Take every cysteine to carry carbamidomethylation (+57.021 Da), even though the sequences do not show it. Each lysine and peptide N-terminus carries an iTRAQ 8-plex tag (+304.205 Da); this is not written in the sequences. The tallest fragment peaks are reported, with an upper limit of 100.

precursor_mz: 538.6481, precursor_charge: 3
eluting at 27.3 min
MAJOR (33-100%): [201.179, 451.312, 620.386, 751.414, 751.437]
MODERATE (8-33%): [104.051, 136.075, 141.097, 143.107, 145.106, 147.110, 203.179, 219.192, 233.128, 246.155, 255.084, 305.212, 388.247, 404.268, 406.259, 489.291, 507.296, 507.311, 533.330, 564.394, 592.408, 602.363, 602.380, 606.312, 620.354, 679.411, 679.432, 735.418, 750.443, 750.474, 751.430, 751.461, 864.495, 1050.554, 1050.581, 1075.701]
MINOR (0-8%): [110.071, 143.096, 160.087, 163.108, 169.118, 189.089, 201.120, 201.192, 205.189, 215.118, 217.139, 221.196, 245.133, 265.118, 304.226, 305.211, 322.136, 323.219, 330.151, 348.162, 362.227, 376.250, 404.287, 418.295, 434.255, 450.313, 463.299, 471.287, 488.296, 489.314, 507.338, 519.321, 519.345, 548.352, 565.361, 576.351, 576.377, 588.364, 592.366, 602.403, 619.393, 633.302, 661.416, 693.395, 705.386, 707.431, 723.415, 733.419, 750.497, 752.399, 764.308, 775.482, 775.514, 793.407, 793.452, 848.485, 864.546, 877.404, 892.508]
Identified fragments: 451.31 = y(1), 564.39 = y(2), 679.43 = y(3), 750.47 = y(4), 406.26 = b(1), 507.31 = b(2), 620.39 = b(3), 751.43 = b(4), 1050.58 = b(7), 661.42 = y(3)-H2O, 489.29 = b(2)-H2O, 602.38 = b(3)-H2O, 733.42 = b(4)-H2O, 592.41 = a(3), 104.05 = imm M, 305.21 = tag ion
Ranking: {"TTIMLADLK": "very high"}
Theoretical neutral mass: 1612.9683 Da | Error: -28.4 ppm | Explained intensity: 32% | Observed mass: 1612.922 Da | Residues whose order the peaks leave open: none

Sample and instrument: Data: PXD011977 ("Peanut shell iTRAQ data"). Species: Arachis hypogaea. Conditions of this sample: run type: fraction series; material: shell; extract: high-pH reversed-phase peptide fraction; itraq channels: mixed treatment conditions. Proteolysis was carried out with trypsin. The experiment used TripleTOF 5600 as its mass spectrometer.